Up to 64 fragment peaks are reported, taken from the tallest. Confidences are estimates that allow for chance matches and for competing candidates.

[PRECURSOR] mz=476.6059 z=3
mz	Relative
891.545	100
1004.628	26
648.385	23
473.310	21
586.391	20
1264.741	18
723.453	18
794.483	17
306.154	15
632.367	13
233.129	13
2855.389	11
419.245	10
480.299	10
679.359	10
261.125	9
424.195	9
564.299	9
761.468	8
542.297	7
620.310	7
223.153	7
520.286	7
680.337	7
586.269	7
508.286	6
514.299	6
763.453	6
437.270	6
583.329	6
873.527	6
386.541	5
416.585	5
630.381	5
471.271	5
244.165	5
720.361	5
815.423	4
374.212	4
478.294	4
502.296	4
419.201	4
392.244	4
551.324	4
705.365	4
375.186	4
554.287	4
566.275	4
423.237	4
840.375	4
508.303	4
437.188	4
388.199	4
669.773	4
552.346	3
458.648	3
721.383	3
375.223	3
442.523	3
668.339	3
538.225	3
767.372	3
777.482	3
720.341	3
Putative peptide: YPYIPAHITKPK 0.99
Elemental formula: C70H106N16O16; Error: -1.0 ppm; Matched intensity: 59%; Backbone bonds with an ion: 9 of 11; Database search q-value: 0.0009; Order not shown by the fragments: T9-K10, P11-K12
Peak assignments:
244.165 → y2+
473.310 → y4+
586.391 → y5+
723.453 → y6+
794.483 → y7+
891.545 → y8+
1004.628 → y9+
1264.741 → y11+
261.125 → b2+
424.195 → b3+
705.365 → b6+
873.527 → y8-H2O+
437.270 → y8-H2O++
233.129 → a2+
419.245 → int IPAH
423.237 → int AHIT
520.286 → int PAHIT
542.297 → int PYIPA
648.385 → int PAHITK
679.359 → int PYIPAH

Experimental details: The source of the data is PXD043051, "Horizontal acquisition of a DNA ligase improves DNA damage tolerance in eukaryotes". Species of origin: Adineta vaga. Experimental condition: material: whole animal soluble protein extract. Digestion enzyme: trypsin. The instrument was timsTOF Pro.